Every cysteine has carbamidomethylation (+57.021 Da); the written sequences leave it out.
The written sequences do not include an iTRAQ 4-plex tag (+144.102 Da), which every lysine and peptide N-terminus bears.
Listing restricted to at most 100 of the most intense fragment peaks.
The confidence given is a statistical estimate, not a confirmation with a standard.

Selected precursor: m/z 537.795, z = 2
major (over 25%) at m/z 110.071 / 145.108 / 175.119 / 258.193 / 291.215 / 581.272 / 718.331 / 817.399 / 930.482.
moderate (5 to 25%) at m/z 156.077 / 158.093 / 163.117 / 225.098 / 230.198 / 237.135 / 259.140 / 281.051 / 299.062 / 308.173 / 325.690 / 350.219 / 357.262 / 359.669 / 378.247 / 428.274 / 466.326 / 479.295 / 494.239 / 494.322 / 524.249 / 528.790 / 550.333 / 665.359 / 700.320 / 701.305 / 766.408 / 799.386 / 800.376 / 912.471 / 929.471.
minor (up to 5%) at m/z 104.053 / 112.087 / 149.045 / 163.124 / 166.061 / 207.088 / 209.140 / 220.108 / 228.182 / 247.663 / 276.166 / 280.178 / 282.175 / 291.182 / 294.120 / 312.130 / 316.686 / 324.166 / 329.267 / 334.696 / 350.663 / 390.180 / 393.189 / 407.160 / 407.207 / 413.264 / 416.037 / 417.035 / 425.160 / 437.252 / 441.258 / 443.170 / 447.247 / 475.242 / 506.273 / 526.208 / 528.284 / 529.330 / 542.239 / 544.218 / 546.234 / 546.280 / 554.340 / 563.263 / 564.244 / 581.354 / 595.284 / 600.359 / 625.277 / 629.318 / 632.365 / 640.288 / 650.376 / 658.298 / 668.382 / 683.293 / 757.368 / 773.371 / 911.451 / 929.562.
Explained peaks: 104.053: imm M; 110.071: imm H; 112.087: imm R-NH3; 145.108: cleaved tag; 158.093: y1-NH3; 175.119: y1; 207.088: int(HS-H2O); 209.140: int(VH-CO); 225.098: int(HS); 230.198: a1; 237.135: int(VH); 258.193: b1; 259.140: y2-NH3; 276.166: y2; 282.175: b4-H2O^2; 291.182: b4^2; 294.120: int(HSS-H2O); 312.130: int(HSS); 324.166: int(VHS); 325.690: b5-H2O^2; 329.267: a2; 334.696: b5^2; 350.663: y6-H2O^2; 357.262: b2; 359.669: y6^2; 390.180: y3-NH3; 407.160: int(SSMT); 407.207: y3; 443.170: int(HSSM); 466.326: a3; 494.239: y4; 494.322: b3; 528.790: p-H2O^2; 563.263: y5-H2O; 564.244: y5-NH3; 581.272: y5; 581.354: b4; 650.376: b5-H2O; 668.382: b5; 700.320: y6-H2O; 701.305: y6-NH3; 718.331: y6; 799.386: y7-H2O; 800.376: y7-NH3; 817.399: y7
Proposed peptide: IVHSSMTR [99%]
Formula: C42[13C]3H79N14[15N]O13S; Monoisotopic mass: 1073.5773 Da; Share of listed intensity explained: 61%; Source protein: Serine/threonine-protein phosphatase PGAM5, mitochondrial (Pgam5, Q8BX10); Location: 144-151; Measured neutral mass: 1073.575 Da

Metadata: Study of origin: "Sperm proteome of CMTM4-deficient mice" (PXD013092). The sample derives from Mus musculus. The sample: material: sperm; itraq mix: Cmtm4 knockout and wild type. enzyme=trypsin. Instrument: Q Exactive.